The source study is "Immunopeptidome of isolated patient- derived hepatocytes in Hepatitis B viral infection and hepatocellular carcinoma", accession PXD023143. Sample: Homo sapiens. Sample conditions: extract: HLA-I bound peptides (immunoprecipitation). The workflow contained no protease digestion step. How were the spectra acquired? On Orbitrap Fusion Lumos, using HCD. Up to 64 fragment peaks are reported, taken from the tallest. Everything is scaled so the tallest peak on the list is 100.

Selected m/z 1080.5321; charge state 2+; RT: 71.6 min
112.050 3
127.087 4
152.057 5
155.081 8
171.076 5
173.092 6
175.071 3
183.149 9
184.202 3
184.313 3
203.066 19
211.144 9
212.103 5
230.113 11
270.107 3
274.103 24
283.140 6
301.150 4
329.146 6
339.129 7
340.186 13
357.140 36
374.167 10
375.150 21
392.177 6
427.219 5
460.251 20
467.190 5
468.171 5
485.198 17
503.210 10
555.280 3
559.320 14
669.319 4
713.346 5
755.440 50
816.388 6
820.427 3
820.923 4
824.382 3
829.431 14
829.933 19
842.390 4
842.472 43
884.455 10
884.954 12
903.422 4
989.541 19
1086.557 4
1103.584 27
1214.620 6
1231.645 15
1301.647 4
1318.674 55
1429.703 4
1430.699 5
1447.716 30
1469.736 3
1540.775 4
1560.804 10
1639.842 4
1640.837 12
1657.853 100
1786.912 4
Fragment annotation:
- 155.08: int. AT-H2O
- 173.09: int. AT
- 175.07: a2
- 183.15: int. PL-CO
- 203.07: b2
- 211.14: int. PL
- 212.10: int. TQ-H2O
- 230.11: int. TQ
- 274.10: b3
- 283.14: int. ATQ-H2O
- 301.15: int. ATQ
- 340.19: int. PLE
- 357.14: b4-H2O
- 375.15: b4
- 427.22: int. PLES
- 460.25: y4
- 485.20: b5-H2O
- 503.21: b5
- 555.28: int. PLESQ
- 559.32: y5
- 669.32: int. PLESQN
- 713.35: b7
- 755.44: y7
- 820.43: y15-H2O++
- 820.92: y15-NH3++
- 824.38: b8-H2O
- 829.43: y15++
- 829.93: y15++ M+1
- 842.39: b8
- 842.47: y8
- 884.46: y16-H2O++
- 884.95: y16-NH3++
- 989.54: y9
- 1086.56: y10-NH3
- 1103.58: y10
- 1214.62: y11-NH3
- 1231.65: y11
- 1301.65: y12-NH3
- 1318.67: y12
- 1429.70: y13-H2O
- 1430.70: y13-NH3
- 1447.72: y13
- 1560.80: y14
- 1639.84: y15-H2O
- 1640.84: y15-NH3
- 1657.85: y15
Candidate sequences:
1) SDATQPLESQNFSPVVRDAV, probability 99%
Molecular formula: C92H146N26O34; Backbone bonds with an ion: 14 of 19; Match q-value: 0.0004; Taxon: Homo sapiens; Order not shown by the fragments: S1-D2, P14-V15, R17-V20